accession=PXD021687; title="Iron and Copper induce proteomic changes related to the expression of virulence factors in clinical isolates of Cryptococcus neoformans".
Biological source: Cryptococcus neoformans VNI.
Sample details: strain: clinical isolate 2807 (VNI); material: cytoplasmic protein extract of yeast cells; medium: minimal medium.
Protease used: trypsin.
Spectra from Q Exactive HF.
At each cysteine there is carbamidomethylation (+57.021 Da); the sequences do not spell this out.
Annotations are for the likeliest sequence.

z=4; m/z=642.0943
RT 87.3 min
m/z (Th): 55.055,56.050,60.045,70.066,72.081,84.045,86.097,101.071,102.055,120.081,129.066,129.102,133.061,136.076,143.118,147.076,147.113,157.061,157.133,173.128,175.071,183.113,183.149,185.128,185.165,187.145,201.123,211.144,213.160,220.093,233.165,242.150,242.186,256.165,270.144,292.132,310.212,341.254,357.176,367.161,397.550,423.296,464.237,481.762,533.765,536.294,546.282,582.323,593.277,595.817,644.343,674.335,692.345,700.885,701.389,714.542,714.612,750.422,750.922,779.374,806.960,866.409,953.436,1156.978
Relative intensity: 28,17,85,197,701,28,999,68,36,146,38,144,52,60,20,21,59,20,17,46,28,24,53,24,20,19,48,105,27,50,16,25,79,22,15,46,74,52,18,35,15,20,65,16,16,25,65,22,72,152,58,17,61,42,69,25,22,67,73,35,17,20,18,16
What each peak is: 147.113 = y1, 464.237 = y4, 593.277 = y5, 692.345 = y6, 779.374 = y7, 866.409 = y8, 953.436 = y9, 533.765 = y10++, 481.762 = b8++, 546.282 = b9++, 595.817 = b10++, 397.550 = b10+++, 644.343 = b11++, 700.885 = b12++, 750.422 = b13++, 806.960 = b14++, 129.102 = y1-H2O, 674.335 = y6-H2O, 147.076 = int(SS-CO), 157.061 = int(SS-H2O), 173.128 = int(LS-CO), 175.071 = int(SS), 183.113 = int(LS-H2O), 183.149 = int(PL-CO), 185.165 = int(LV-CO), 201.123 = int(LS), 211.144 = int(PL), 213.160 = int(LV), 242.150 = int(QI), 310.212 = int(VPL), 357.176 = int(QEV), 423.296 = int(PLVL), 536.294 = int(HRIE), 60.045 = immonium S, 70.066 = immonium P, 72.081 = immonium V, 84.045 = immonium E-H2O, 86.097 = immonium L/I, 101.071 = immonium Q, 102.055 = immonium E, 701.389 = b12++ iso1, 750.922 = b13++ iso1
Plausible peptides:
#1 GHRIEQIQEVPLVLSSSVESTEK (high, 99%)
Theoretical neutral mass: 2564.3446 Da; Backbone bonds with an ion: 13 of 22; Observed mass: 2564.348 Da